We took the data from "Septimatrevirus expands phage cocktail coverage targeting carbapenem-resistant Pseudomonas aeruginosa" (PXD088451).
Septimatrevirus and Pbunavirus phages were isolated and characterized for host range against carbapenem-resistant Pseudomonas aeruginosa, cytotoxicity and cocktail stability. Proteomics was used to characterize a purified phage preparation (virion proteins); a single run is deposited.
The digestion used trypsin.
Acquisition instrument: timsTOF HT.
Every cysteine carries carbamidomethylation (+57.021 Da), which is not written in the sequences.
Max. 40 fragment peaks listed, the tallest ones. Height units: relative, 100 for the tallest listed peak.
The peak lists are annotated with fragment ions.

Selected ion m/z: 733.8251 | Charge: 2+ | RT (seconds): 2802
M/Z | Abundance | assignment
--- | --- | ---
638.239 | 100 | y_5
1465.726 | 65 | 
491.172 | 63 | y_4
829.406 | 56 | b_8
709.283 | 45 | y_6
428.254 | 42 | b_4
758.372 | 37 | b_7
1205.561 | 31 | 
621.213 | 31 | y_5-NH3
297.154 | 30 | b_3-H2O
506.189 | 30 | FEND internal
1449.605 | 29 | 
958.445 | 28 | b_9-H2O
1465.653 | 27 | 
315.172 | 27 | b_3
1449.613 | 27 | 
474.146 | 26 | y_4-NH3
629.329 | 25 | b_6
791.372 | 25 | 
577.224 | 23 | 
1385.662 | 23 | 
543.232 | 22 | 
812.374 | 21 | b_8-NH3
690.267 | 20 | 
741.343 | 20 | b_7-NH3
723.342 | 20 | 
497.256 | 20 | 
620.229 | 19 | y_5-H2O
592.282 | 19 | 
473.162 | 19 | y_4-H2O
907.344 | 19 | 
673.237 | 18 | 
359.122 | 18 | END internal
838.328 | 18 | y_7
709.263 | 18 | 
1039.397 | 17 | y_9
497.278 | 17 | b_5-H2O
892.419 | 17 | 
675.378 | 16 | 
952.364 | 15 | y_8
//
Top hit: VSQISNEAFENDN 99%
Precursor error: +2.4 ppm
Intensity explained: 62%
Bond coverage: 7 of 12
From protein: Phage protein (A0A6M4B7G0)
Observed mass: 1465.636 Da
Cleavage: one end was not made by the enzyme
Order not fixed by the main ion series: V1-Q3, E10-N13